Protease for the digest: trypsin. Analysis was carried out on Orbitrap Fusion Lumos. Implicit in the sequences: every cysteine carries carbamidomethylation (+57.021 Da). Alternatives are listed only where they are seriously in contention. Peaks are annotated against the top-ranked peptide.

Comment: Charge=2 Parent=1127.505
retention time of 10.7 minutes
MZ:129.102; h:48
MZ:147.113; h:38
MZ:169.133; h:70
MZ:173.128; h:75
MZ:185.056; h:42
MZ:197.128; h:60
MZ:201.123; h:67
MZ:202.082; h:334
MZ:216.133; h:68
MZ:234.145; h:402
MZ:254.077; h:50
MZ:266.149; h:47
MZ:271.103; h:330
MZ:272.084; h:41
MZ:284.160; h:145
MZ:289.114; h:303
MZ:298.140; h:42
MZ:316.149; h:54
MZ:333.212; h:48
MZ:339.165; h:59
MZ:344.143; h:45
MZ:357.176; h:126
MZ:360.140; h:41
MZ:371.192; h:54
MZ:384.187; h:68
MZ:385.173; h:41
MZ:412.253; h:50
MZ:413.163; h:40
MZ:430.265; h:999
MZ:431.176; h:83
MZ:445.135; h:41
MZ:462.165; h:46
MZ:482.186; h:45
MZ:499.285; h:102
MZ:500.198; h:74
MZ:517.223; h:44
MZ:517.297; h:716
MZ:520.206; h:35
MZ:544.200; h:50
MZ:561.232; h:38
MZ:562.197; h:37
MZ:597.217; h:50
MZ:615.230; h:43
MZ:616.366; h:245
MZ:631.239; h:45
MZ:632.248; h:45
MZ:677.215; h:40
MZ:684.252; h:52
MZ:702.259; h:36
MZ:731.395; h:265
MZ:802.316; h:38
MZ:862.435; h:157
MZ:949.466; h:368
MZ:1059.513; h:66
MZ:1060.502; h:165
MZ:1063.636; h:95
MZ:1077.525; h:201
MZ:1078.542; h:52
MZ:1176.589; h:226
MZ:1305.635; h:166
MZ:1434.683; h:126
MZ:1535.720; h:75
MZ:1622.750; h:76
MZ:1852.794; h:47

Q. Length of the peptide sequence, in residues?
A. Length: 21 residues.

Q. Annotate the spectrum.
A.
ion	m/z
y(1)-H2O	129.102
y(1)	147.113
internal-PV-CO	169.133
internal-SL-CO	173.128
b(2)-NH3	185.056
internal-PV	197.128
internal-SL	201.123
b(2)	202.082
y(2)-H2O	216.133
y(2)	234.145
internal-VSP-H2O	266.149
b(3)-H2O	271.103
b(3)-NH3	272.084
internal-VSP	284.160
b(3)	289.114
internal-SLD-H2O	298.140
internal-SLD	316.149
y(3)	333.212
internal-EVQ-H2O	339.165
internal-LDD	344.143
internal-EVQ	357.176
internal-TEE	360.140
internal-SPVS	371.192
b(4)-H2O	384.187
b(4)-NH3	385.173
y(4)-H2O	412.253
y(4)	430.265
internal-SLDD	431.176
internal-QSMD	462.165
y(5)-H2O	499.285
b(5)-NH3	500.198
b(5)	517.223
y(5)	517.297
b(6)-NH3	615.230
y(6)	616.366
b(6)	632.248
b(7)-NH3	702.259
y(7)	731.395
b(8)-H2O	802.316
y(8)	862.435
y(9)	949.466
y(10)-H2O	1059.513
y(10)-NH3	1060.502
y(10)	1077.525
y(11)	1176.589
y(12)	1305.635
y(13)	1434.683
y(14)	1535.720
y(15)	1622.750
y(17)	1852.794

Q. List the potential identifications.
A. SNSLDDSTEEVQSMDVSPVSK (confidence 0.99)

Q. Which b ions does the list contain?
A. b2, b3, b5 and b6.